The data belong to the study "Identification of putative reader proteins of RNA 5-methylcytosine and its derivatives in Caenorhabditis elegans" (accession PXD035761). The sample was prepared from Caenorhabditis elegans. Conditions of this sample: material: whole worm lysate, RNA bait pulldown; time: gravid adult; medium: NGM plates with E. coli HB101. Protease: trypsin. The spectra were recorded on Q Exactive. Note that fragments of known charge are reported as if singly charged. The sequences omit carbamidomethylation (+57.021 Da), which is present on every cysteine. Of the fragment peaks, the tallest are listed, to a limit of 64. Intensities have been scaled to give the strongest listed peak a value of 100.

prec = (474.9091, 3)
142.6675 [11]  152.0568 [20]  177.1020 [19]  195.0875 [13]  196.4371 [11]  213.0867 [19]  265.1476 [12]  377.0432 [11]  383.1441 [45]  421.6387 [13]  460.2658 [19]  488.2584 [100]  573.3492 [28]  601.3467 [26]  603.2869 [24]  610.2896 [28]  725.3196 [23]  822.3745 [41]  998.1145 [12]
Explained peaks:
internal PD: 213.0867
a4: 460.2658
b4: 488.2584
a5: 573.3492
b5: 601.3467
y5: 610.2896
y6: 725.3196
y7: 822.3745
Rank 1: RPSFIPDFNSSR
Confidence in the match: good
Theoretical neutral mass: 1421.7052 Da; Mass error: +0.2 ppm; Backbone bonds with an ion: 4 of 11